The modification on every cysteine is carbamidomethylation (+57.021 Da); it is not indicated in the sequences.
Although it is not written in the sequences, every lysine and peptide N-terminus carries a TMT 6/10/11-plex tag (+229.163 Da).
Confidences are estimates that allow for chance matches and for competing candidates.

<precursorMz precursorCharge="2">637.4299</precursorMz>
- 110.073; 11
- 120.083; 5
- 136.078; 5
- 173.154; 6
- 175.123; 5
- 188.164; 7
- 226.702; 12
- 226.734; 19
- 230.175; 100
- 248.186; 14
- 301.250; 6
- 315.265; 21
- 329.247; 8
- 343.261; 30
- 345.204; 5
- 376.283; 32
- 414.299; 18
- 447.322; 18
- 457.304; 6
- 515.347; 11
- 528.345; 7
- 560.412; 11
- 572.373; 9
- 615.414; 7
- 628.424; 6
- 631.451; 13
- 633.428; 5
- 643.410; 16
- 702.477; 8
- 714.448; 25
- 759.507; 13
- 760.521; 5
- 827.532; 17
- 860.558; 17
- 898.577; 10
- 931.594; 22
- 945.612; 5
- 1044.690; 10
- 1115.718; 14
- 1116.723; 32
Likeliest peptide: LATGAALAK
Confidence: firm, 99%
Formula: C52[13C]8H106N12[15N]2O15; Theoretical neutral mass: 1272.8171 Da; Precursor mass error: +22.1 ppm; Matched intensity: 69%; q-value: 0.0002; Measured neutral mass: 1272.845 Da; Stretches of unproven order: none
Fragment annotation: 230.175 (intact tag); 376.283 (y1); 343.261 (b1); 714.448 (b6); 931.594 (y8); 315.265 (a1); 414.299 (b2); 447.322 (y2); 827.532 (b7); 860.558 (y7); 643.410 (b5); 759.507 (y6); 631.451 (y4); 560.412 (y3); 515.347 (b3); 898.577 (b8); 572.373 (b4); 702.477 (y5); 615.414 (a5); 628.424 (p-18(2+)); 760.521 (y6 M+1)

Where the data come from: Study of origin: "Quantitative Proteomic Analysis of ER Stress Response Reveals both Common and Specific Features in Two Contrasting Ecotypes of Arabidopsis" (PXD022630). The sample material stems from Arabidopsis thaliana. Sample details: material: whole seedlings. Enzymatic digestion was performed using trypsin. MS2 spectra: HCD, acquired on Q Exactive.